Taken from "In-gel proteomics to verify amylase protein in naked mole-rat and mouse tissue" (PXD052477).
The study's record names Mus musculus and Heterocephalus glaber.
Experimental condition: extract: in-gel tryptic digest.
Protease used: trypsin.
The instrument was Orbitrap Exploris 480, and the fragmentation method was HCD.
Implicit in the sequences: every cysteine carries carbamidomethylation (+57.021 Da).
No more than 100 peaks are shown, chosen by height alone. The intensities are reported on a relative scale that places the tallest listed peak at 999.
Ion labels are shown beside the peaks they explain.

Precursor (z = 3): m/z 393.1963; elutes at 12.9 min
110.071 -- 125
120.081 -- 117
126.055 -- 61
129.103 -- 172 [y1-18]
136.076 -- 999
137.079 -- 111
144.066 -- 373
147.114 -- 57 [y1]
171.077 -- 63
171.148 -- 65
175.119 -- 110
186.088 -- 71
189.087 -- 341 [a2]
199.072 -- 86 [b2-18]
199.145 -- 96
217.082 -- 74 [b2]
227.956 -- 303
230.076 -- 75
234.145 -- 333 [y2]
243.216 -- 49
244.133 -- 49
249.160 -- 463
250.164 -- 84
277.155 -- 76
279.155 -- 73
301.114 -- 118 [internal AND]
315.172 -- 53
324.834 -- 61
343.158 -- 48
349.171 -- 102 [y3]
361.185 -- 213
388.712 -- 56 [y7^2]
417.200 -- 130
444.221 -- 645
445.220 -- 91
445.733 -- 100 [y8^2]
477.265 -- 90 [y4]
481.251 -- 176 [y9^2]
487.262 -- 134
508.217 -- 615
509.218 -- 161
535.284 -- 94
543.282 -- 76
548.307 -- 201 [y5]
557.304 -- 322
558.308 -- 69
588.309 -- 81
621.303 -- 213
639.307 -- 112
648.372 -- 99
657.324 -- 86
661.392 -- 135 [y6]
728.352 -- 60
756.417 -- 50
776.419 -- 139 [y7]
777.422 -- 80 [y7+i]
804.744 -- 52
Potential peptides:
- DTANDLAKDSK (99%)
Modified residues: none
Elemental formula: C47H80N14O21
Calculated mass: 1176.5622 Da
Mass error: +4.1 ppm
Share of listed intensity explained: 25%
Bond coverage: 9 of 10
Source protein: BTB/POZ domain-containing protein KCTD16 (Kctd16, Q5DTY9)
Protein positions: 60-70
Observed mass: 1176.567 Da